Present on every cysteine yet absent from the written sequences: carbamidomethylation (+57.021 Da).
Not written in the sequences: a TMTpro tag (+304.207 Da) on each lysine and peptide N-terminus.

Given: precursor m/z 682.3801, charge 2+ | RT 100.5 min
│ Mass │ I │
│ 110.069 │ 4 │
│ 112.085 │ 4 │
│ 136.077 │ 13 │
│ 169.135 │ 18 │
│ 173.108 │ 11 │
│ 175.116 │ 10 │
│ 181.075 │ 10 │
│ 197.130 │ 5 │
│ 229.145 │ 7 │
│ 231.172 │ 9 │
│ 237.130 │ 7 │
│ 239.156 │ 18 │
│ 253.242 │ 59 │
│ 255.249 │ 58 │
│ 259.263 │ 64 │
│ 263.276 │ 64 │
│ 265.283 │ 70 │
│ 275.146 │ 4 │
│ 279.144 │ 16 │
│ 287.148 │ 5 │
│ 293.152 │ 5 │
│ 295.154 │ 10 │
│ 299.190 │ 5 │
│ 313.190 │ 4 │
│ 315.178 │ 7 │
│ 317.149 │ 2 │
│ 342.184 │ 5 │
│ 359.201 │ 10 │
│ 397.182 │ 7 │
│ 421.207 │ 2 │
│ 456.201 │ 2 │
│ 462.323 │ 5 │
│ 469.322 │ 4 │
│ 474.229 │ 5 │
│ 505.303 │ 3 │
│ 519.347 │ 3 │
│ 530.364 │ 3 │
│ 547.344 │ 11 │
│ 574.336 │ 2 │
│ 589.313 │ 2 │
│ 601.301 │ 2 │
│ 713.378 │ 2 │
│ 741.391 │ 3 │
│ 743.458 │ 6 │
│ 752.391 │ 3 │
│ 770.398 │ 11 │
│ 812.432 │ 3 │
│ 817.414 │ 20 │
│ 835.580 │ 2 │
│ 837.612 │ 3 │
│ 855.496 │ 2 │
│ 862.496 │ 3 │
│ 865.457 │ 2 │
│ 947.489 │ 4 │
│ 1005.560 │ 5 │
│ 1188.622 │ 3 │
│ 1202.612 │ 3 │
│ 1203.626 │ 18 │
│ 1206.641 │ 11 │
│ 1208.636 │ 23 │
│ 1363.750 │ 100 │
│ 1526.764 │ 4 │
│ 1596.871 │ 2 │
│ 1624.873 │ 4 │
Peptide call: LEPVFDSPR
Est. probability: 0.90
Runners-up: none in contention
PTMs: only the fixed ones; Calculated monoisotopic mass: 1362.7468 Da; Precursor error: -0.8 ppm; Backbone bonds with an ion: 5 of 8; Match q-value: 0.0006; Neutral mass: 1362.746 Da
Fragment ions: {"y1": 175.12, "y3": 359.20, "y4": 474.23, "y7": 817.41, "b2": 547.34, "b4": 743.46, "b6": 1005.56, "a2": 519.35, "precursor": 1363.75, "Imm-R-NH3": 112.09}

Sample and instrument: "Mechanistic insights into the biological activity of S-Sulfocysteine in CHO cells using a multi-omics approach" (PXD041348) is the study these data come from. The specimen is from Cricetulus griseus. The sample: run type: fraction series; strain: CHO-K1 GS; material: cells; extract: tryptic peptides, high pH reversed-phase fraction; fraction: fraction 2. The proteins underwent trypsin digestion. Measurements were performed with timsTOF Pro as the instrument.